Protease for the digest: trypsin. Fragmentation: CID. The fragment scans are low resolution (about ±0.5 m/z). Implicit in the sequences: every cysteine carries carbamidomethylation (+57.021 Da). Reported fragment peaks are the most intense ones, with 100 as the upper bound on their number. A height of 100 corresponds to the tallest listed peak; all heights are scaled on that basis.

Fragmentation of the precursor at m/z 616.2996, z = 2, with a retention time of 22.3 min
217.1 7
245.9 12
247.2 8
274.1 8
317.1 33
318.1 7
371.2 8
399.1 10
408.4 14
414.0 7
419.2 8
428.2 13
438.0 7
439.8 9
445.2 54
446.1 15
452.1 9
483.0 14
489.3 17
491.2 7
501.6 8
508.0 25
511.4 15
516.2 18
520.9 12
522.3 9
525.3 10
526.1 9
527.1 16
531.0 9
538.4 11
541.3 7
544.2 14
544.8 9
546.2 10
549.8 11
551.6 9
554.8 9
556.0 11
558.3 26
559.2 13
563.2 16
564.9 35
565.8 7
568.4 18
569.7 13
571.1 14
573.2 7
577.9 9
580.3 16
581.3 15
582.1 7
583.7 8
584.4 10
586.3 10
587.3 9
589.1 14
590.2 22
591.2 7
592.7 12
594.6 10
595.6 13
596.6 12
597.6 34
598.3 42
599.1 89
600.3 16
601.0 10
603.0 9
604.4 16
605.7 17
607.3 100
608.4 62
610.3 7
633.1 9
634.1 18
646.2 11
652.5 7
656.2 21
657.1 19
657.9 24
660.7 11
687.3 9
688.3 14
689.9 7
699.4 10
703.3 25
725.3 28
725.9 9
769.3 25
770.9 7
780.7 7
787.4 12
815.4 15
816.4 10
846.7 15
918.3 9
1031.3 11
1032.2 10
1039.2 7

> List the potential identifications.
  EASEQEIQAAR	99%

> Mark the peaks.
y(2)+ (245.9); y(3)+ (317.1); b(4)-H2O+ (399.1); y(7)++ (408.4); y(4)+ (445.2); y(4)+ iso1 (446.1); b(5)-H2O+ (527.1); y(5)-NH3+ (541.3); y(5)+ (558.3); y(5)+ iso1 (559.2); precursor-H2O++ (607.3); b(6)-H2O+ (656.2); y(6)+ (687.3); b(7)-H2O+ (769.3); b(7)+ (787.4); y(7)+ (815.4); y(7)+ iso1 (816.4); y(9)+ (1031.3)

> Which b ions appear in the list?
b7.

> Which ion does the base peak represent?
What appears at m/z 607.3 is precursor-H2O++, namely the whole peptide after loss of water.

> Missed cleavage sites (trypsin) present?
Missed cleavages: none.

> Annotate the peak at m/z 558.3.
The ion observed at m/z 558.3 is y(5)+. It represents the last 5 residues (IQAAR), charge 1+.